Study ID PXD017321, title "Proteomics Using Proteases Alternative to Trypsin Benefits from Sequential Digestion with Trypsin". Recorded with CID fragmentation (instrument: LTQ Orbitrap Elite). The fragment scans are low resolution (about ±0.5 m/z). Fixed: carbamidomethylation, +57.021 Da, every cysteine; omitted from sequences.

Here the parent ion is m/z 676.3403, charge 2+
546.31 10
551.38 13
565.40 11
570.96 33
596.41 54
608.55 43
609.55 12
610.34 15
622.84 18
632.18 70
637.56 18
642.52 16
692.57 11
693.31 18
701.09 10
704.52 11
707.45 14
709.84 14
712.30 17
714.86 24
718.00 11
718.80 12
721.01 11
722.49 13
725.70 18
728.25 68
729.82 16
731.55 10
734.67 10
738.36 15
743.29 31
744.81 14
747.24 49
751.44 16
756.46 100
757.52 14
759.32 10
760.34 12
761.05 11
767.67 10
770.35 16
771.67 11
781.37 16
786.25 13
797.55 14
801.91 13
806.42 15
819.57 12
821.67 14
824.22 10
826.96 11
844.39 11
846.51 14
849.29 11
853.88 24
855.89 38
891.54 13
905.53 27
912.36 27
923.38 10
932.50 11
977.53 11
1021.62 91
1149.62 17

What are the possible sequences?
DSQPPAPLVEDLA
Probability: 99%
Runners-up: none found

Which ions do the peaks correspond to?
546.31 y5, 596.41 b6, 693.31 b7, 756.46 y7, 757.52 y7 isotope, 806.42 b8, 905.53 b9, 1021.62 y10, 1149.62 y11 or b11